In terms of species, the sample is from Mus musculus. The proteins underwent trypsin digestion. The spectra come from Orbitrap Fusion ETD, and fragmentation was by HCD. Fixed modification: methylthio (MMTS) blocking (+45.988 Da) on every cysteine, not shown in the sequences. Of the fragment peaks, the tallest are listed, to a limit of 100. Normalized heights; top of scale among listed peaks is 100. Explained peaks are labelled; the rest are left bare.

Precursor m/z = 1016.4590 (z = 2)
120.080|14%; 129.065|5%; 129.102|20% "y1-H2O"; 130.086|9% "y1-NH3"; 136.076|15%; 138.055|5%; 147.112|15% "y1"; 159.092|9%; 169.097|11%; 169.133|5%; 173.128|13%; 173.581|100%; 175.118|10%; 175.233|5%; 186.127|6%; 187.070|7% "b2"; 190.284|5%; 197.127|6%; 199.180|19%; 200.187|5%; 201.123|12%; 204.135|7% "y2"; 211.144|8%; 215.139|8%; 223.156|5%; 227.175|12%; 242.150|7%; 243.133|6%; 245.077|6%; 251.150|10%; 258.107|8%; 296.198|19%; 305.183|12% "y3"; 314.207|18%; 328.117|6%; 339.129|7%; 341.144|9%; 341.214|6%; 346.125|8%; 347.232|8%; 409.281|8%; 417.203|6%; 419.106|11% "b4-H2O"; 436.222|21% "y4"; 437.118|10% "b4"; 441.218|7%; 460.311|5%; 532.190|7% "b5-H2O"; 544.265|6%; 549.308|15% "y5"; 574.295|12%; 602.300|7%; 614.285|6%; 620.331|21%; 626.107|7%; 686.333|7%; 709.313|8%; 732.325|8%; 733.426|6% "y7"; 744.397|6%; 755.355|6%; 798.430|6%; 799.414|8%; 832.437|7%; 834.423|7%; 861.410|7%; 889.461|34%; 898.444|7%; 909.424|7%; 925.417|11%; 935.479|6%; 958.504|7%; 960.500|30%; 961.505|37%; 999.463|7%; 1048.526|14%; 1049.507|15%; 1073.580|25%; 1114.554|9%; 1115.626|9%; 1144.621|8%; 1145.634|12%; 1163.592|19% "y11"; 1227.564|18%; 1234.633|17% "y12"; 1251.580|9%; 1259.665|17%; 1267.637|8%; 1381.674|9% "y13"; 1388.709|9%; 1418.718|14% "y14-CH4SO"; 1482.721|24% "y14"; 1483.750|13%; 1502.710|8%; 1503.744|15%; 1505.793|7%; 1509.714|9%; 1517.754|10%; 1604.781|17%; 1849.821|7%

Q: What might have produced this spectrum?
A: ADCTITM(ox)ADSDLLALMTGK
How sure: 99%
Likely interfering peptide: LISLTDENALAGNEELTVK, 2+, precursor 1015.53. Ions: b2 227.18, b3 314.21, y3 347.23, y4 460.31, y7 832.44, y8 889.46, y9 960.50, y10 1073.58, y11 1144.62